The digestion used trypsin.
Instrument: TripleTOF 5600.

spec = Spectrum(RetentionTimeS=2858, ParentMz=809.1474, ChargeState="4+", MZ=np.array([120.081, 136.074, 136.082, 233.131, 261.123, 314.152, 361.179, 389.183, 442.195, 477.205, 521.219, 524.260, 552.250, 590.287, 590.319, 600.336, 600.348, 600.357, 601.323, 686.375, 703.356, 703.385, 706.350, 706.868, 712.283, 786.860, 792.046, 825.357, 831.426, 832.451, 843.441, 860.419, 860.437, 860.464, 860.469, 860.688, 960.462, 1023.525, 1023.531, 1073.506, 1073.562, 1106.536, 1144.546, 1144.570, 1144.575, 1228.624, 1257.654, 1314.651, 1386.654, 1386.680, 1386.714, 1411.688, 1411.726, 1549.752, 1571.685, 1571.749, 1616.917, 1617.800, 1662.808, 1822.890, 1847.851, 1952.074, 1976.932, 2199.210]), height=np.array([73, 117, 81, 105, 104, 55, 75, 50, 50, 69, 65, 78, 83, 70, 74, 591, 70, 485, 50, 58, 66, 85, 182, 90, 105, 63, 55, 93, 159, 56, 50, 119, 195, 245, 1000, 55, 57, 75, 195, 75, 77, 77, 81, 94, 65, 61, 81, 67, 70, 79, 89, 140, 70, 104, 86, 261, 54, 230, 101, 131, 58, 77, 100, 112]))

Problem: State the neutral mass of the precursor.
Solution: Neutral mass = 4 × (m/z − 1.00728) = 3232.560 Da.

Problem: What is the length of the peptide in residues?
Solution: It has 29 residues.

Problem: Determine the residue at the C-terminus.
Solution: R = arginine.

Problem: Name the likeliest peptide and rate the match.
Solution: GGSFQLLQGGQALEYLC[+57.0215]PSGFYPYPVQTR
How sure: firm, 99%

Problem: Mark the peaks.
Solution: 120.081: imm(F) | 136.074: imm(Y) | 389.183: int PSGF | 477.205: b5 | 590.287: b6 | 600.348: y5 | 703.385: b7 | 706.350: y12^2 | 831.426: b8 | 843.441: y7-NH3 | 860.464: y7 | 1023.525: y8 | 1144.575: b12 | 1257.654: b13 | 1314.651: y11 | 1386.714: b14 | 1411.688: y12 | 1549.752: b15 | 1571.749: y13 | 1822.890: b17 | 1847.851: y15 | 1976.932: y16